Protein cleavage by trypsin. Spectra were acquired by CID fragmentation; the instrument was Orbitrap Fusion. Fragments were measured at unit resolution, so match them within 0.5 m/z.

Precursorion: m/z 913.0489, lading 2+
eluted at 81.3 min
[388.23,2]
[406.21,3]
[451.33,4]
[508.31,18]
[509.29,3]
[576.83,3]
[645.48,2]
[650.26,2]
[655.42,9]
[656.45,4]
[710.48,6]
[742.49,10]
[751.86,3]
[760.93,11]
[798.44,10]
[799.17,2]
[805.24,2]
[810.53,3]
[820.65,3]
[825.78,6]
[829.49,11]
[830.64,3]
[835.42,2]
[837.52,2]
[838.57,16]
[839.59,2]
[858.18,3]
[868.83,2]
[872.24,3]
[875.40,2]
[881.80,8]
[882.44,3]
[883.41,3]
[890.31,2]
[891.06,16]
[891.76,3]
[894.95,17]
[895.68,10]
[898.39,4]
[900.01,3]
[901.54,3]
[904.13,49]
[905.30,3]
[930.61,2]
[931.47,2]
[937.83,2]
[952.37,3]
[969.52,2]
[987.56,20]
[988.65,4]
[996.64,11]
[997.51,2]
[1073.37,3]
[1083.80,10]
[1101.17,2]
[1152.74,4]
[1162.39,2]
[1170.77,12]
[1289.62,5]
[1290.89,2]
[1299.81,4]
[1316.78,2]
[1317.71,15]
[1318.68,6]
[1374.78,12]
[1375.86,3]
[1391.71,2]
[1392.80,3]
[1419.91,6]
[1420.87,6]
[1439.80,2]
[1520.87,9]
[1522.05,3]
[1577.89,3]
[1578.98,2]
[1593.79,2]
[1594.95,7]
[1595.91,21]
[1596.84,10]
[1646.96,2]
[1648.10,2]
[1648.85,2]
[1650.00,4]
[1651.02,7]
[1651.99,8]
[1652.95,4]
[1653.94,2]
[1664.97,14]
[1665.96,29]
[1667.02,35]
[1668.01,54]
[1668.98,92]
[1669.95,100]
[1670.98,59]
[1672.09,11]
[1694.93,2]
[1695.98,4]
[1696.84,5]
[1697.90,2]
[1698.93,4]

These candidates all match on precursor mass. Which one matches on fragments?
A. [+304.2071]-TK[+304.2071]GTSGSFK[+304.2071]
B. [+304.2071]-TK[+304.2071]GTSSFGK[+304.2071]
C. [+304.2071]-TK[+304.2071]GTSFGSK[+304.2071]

Which one? B, [+304.2071]-TK[+304.2071]GTSSFGK[+304.2071]. Ion types: b and y; matched: 13 for A, 17 for B and 13 for C.

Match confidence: confident
Ions assigned: {"451.33": "y1", "508.31": "y2", "509.29": "y2 isotope", "655.42": "y3", "656.45": "y3 isotope", "710.48": "y8++", "742.49": "y4", "810.53": "a2", "820.65": "b2-H2O", "829.49": "y5", "830.64": "y5 isotope", "838.57": "b2", "839.59": "b2 isotope", "895.68": "b3", "904.13": "p-H2O++", "930.61": "y6", "931.47": "y6 isotope", "969.52": "y7-H2O", "987.56": "y7", "988.65": "y7 isotope", "996.64": "b4", "997.51": "b4 isotope", "1083.80": "b5", "1152.74": "b6-H2O", "1170.77": "b6", "1299.81": "b7-H2O", "1317.71": "b7", "1318.68": "b7 isotope", "1374.78": "b8", "1375.86": "b8 isotope", "1419.91": "y8", "1420.87": "y8 isotope"}